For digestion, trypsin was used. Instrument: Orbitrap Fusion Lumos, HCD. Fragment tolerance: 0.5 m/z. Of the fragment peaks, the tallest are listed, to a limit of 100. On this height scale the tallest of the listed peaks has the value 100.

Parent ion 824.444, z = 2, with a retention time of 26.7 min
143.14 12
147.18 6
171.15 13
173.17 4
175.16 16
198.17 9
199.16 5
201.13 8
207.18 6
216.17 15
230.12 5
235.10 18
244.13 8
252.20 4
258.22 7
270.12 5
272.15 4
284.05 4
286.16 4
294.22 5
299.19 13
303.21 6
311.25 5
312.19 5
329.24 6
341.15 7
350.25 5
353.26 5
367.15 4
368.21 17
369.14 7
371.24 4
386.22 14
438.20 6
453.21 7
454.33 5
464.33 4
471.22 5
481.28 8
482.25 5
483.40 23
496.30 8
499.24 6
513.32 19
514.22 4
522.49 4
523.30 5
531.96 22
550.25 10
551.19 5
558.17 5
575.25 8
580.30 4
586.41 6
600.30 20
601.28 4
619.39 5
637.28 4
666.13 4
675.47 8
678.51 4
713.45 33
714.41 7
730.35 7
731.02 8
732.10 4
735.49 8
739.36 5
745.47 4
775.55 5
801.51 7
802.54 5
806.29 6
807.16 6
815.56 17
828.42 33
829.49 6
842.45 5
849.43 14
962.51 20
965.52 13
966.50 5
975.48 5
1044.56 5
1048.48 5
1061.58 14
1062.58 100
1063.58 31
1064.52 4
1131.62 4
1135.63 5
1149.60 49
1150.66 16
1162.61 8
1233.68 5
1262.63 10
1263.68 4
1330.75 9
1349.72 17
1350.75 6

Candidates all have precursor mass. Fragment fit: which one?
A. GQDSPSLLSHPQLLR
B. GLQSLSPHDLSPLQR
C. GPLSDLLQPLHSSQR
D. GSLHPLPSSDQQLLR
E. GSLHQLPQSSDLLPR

Choice B, GLQSLSPHDLSPLQR. The counts of b and y ions that match are 3 for A, 23 for B, 3 for C, 4 for D and 7 for E.

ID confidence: 99%
Ion assignments: 1062.58 = y9 | 1149.60 = y10 | 828.42 = y7 | 713.45 = y6 | 1063.58 = y9 isotope | 483.40 = y8 2+ | 531.96 = y9 2+ | 600.30 = y5 | 513.32 = y4 | 1349.72 = y12 | 815.56 = prec-H2O 2+ | 368.21 = b4-H2O | 1150.66 = y10 isotope | 175.16 = y1 | 386.22 = b4 | 299.19 = b3 | 965.52 = y8 | 171.15 = b2 | 143.14 = a2 | 1262.63 = y11 | 496.30 = y4-NH3 | 675.47 = y12 2+ | 481.28 = b5-H2O | 714.41 = y6 isotope | 1350.75 = y12 isotope | 586.41 = b6 | 303.21 = y2 | 499.24 = b5 | 829.49 = y7 isotope | 1048.48 = b10 | 739.36 = y13 2+ | 1044.56 = y9-H2O | 471.22 = a5 | 1135.63 = b11 | 966.50 = y8 isotope | 286.16 = y2-NH3 | 1131.62 = y10-H2O | 1263.68 = y11 isotope | 514.22 = y4 isotope | 601.28 = y5 isotope